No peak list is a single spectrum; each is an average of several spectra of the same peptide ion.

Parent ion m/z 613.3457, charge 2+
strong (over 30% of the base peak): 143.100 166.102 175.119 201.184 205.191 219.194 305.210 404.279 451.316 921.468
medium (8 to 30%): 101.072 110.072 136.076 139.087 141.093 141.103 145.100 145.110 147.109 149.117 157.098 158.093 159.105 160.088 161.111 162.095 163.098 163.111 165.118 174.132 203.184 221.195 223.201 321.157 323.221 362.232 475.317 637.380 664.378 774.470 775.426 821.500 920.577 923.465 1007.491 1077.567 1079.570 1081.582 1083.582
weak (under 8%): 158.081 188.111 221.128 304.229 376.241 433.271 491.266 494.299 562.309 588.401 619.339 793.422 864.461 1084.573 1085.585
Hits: {"(+304.21)-GAEGVGLYR": 0.99}
Modified residues: an iTRAQ 8-plex tag on the N-terminus; Intensity explained: 18%; Cleavages seen: 6 of 8; Protein: Phosphoenolpyruvate-protein phosphotransferase (ptsI, P08839); Protein positions: 288-296; Organism: Escherichia coli; Residues the ladder does not order: V5-G6, L7-Y8
Peaks accounted for:
m/z 136.076: Y immonium
m/z 158.093: y1-NH3
m/z 175.119: y1
m/z 305.210: cleaved tag
m/z 321.157: y2-NH3
m/z 362.232: b1
m/z 433.271: b2
m/z 491.266: y4-NH3
m/z 562.309: b3
m/z 619.339: b4
m/z 664.378: y6
m/z 775.426: b6
m/z 793.422: y7
m/z 864.461: y8

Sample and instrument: This sample is of Escherichia coli origin. Fragmentation was done with HCD.